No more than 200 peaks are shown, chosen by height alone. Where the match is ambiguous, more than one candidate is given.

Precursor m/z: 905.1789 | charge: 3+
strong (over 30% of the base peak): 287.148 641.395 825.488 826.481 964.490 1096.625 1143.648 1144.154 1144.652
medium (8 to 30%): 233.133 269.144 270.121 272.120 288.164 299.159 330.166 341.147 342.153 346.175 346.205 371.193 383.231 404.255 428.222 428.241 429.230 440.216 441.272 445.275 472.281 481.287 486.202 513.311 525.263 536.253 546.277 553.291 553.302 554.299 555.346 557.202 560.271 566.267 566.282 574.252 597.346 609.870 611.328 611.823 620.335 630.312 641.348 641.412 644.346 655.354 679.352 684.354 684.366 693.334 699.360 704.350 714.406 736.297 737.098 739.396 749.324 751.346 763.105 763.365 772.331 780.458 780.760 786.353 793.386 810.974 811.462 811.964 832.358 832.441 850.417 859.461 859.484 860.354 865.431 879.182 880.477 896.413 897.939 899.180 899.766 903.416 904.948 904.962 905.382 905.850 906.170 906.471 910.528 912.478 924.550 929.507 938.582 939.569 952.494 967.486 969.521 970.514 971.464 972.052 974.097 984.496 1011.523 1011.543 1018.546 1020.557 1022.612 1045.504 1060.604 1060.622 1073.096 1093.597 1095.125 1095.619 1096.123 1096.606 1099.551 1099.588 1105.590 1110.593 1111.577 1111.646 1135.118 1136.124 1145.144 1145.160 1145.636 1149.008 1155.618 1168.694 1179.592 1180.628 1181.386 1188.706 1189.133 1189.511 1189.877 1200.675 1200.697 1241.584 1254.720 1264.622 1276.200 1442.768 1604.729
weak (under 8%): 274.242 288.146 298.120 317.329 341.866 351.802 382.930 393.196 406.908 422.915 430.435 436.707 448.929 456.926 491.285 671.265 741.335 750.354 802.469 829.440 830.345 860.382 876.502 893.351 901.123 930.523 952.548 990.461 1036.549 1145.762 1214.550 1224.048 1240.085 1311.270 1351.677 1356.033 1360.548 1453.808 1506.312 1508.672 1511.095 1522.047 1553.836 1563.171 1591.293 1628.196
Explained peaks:
346.205 y3 +AQK
445.275 y4 +V
641.395 y6 +PV
825.488 y8 +PS
938.582 y9 +L
1188.706 y11 +IH
810.974 y15^2
1095.125 y21^2
1143.648 y22^2 +P
428.222 b3 +QWL
1093.597 b10
1135.118 b21^2
428.241 y4-NH3
1111.646 y22-CH4SO^2
298.120 b2-NH3
750.354 b7-H2O
751.346 b7-NH3
850.417 b8-NH3
287.148 a2
899.180 precursor-H2O^3
1095.619 y21^2 M+1
1096.123 y21^2 M+2
1144.154 y22^2 M+1
1144.652 y22^2 M+2
1145.144 y22^2 M+3
1145.160 y22^2 M+3
Leading candidate: QWLPAGDVLLTM(ox)IAIHLPSPVVAQK (prob. 0.90)
Formula: C126H205N31O33S; Calculated mass: 2712.5037 Da; Precursor error: +4.1 ppm; Matched intensity: 21%; Bonds covered: 9 of 24; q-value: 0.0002; Residues whose order the peaks leave open: Q1-L3, A5-L10, T11-A14, I15-H16, P18-S19, P20-V21, A23-K25

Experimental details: The sample is from Adineta vaga. Experimental condition: material: whole animal soluble protein extract. Protease for the digest: trypsin. Mass spectrometer used: timsTOF Pro.